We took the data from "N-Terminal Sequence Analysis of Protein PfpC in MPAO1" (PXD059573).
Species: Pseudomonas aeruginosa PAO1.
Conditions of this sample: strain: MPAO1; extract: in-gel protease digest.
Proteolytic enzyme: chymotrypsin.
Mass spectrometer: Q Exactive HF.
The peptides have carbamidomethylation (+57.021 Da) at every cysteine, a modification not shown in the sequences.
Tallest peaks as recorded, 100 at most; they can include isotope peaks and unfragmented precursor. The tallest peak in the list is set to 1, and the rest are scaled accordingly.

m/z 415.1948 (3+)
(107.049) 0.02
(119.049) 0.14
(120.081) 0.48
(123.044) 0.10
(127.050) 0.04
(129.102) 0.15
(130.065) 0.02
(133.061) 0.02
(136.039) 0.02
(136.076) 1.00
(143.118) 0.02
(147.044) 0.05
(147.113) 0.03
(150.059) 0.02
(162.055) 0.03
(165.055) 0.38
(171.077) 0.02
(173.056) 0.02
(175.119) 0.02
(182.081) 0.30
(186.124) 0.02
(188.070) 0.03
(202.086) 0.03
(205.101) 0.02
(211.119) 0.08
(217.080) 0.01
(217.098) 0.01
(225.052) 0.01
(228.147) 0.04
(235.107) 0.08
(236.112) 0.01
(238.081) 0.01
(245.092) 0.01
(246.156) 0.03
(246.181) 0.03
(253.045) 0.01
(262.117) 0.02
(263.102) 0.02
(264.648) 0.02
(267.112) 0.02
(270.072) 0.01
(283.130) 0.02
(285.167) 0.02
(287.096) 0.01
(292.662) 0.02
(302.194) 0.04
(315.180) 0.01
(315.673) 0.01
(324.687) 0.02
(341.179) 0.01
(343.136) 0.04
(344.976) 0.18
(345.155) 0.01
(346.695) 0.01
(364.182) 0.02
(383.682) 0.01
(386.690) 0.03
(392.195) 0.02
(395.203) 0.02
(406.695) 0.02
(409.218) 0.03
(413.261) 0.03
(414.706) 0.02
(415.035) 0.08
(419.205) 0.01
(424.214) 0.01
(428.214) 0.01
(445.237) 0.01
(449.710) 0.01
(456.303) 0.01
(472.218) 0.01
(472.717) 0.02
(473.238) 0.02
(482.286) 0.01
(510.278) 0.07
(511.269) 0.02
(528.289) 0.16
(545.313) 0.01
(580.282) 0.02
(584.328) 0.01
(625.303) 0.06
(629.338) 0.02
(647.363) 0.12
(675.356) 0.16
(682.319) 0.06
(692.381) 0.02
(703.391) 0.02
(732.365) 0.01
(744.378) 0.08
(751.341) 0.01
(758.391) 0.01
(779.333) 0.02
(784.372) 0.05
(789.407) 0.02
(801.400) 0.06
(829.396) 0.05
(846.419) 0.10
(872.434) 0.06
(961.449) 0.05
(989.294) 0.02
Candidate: ARGKDFNGDTY - 0.99
PTMs: none
Molecular formula: C53H78N16O19
Monoisotopic mass: 1242.5629 Da
Precursor error: -0.3 ppm
Intensity explained: 54%
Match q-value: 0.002
Protein: Putative 2C-like protein phosphatase (PA4673.14, C6JW52)
Protein positions: 55-65
Measured neutral mass: 1242.563 Da
Peak annotations: 120.081 (imm F) | 136.076 (imm Y) | 173.056 (GD internal) | 182.081 (y1) | 186.124 (GK internal) | 211.119 (b2-NH3) | 217.080 (DT internal) | 228.147 (b2) | 235.107 (DF-CO internal) | 236.112 (DF-CO internal+i) | 262.117 (FN internal) | 263.102 (DF internal) | 264.648 (b5^2) | 283.130 (y2) | 285.167 (b3) | 386.690 (b7-NH3^2) | 395.203 (b7^2) | 413.261 (b4) | 472.218 (b9-H2O^2) | 472.717 (b9-NH3^2) | 510.278 (b5-H2O) | 528.289 (b5) | 647.363 (a6) | 675.356 (b6) | 789.407 (b7) | 829.396 (b8-NH3) | 846.419 (b8) | 961.449 (b9)